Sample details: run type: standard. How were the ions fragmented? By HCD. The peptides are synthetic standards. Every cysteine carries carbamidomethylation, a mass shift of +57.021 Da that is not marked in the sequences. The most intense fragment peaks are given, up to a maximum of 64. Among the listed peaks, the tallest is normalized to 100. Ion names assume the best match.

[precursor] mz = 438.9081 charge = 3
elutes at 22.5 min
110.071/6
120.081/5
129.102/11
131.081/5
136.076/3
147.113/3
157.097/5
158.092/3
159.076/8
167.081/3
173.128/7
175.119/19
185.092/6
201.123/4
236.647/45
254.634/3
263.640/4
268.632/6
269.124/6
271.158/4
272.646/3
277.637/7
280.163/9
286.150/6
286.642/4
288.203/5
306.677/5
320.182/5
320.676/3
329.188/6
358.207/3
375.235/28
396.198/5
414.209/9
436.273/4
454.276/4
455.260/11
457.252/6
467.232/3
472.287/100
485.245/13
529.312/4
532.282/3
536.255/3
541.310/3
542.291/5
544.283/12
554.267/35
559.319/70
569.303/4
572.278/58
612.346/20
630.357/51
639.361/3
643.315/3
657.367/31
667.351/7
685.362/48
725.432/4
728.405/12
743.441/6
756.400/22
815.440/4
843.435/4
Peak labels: 175.119 = y1 +R, 288.203 = y2 +L, 375.235 = y3 +S, 472.287 = y4 +P, 236.647 = y4(2+), 559.319 = y5 +S, 280.163 = y5(2+), 630.357 = y6 +A, 743.441 = y7 +L, 286.150 = b2 +ER, 414.209 = b3 +Q, 485.245 = b4 +A, 572.278 = b5 +S, 286.642 = b5(2+), 685.362 = b6 +L, 756.400 = b7 +A, 843.435 = b8 +S, 158.092 = y1-NH3, 358.207 = y3-NH3, 454.276 = y4-H2O, 455.260 = y4-NH3, 541.310 = y5-H2O, 542.291 = y5-NH3, 271.158 = y5-H2O(2+), 612.346 = y6-H2O, 306.677 = y6-H2O(2+), 725.432 = y7-H2O, 269.124 = b2-NH3, 396.198 = b3-H2O, 467.232 = b4-H2O, 554.267 = b5-H2O, 277.637 = b5-H2O(2+), 667.351 = b6-H2O, 457.252 = a4, 544.283 = a5, 657.367 = a6, 728.405 = a7, 815.440 = a8, 131.081 = internal AS-CO, 157.097 = internal SP-CO, 159.076 = internal AS, 167.081 = internal SP-H2O, 173.128 = internal SL-CO, 185.092 = internal SP, 201.123 = internal SL
Assignment: ERQASLASPSLR
P(correct): 99%
Modifications: none
Formula: C54H95N19O19
Calculated monoisotopic mass: 1313.7052 Da
Mass error: -2.0 ppm
Matched intensity: 90%
Precursor neutral mass: 1313.702 Da